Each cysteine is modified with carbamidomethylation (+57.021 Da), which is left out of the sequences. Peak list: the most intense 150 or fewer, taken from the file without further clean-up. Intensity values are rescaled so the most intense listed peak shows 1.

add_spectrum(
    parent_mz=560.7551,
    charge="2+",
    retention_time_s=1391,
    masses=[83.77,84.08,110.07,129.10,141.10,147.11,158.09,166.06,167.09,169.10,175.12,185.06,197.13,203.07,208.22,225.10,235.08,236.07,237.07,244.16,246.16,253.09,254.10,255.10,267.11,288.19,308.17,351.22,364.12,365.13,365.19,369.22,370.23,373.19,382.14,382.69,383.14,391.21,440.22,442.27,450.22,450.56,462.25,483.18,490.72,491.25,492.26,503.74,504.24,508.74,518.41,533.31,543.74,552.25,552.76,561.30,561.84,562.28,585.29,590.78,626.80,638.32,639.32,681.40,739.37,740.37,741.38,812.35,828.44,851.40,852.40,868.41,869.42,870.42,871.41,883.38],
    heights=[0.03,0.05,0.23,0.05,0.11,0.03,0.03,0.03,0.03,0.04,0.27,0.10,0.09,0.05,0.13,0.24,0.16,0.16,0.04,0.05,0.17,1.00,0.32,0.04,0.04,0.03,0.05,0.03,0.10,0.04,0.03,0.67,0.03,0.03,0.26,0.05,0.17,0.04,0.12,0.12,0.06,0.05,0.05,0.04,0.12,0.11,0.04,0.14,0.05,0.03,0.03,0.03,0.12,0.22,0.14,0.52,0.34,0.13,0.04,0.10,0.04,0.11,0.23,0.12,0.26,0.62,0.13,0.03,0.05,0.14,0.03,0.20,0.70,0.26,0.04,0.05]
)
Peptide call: DHETFTSQR
Estimated confidence: firm
Mods: none | Elemental formula: C46H69N15O18 | Calculated mass: 1119.4945 Da | Mass error: +1.0 ppm | Explained intensity: 33% | Cleavages seen: 5 of 8 | Protein: Cytochrome P450 (RAM_32000, A0A9R0P212) | Position in protein: 72-80 | Taxon: Amycolatopsis mediterranei | Neutral mass: 1119.496 Da | Residues the ladder does not order: D1-H2, T6-Q8
Annotated peaks: 110.07 is imm(H), 158.09 is y1-NH3, 175.12 is y1, 225.10 is a2, 235.08 is b2-H2O, 253.09 is b2, 254.10 is b2 iso1, 255.10 is b2 iso2, 267.11 is internal HE, 364.12 is b3-H2O, 365.13 is b3-H2O iso1, 373.19 is y3-NH3, 382.14 is b3, 483.18 is b4, 491.25 is y4, 492.26 is y4 iso1, 638.32 is y5, 739.37 is y6, 868.41 is y7

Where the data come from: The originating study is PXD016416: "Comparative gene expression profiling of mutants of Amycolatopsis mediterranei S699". This one is from Amycolatopsis mediterranei S699. The sample: material: cells. Proteins were cut into peptides with trypsin. Data acquired on Q Exactive.